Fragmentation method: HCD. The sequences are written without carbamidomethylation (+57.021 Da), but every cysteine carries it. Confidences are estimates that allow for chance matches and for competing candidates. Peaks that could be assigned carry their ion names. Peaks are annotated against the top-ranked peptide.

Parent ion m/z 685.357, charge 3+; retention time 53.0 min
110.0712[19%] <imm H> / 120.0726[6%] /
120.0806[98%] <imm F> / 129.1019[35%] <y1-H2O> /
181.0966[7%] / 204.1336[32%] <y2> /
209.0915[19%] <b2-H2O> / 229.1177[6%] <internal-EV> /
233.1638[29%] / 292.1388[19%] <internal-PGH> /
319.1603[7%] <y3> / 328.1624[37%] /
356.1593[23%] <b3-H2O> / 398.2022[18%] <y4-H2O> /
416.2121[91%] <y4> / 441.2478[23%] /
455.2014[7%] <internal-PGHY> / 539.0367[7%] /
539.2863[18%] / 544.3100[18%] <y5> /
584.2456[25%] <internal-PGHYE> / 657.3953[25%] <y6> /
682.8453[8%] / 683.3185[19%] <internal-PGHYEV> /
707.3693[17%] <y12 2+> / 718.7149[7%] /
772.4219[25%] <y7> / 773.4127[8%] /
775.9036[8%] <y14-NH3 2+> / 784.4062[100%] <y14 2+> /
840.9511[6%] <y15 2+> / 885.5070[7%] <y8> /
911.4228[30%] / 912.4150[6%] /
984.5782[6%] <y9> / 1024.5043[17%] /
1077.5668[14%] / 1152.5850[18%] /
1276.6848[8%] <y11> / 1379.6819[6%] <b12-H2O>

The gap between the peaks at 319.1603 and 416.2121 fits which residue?
That is a gap of 97.0518, so it matches proline (P) (residue mass 97.0528).

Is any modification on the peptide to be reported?
Yes - deamidation on N16.

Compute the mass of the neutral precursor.
2053.049 Da, i.e. (m/z − 1.00728) × 3.

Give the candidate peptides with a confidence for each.
EPFLPGHYEVLDLKPN[Deamidated]GK (secure)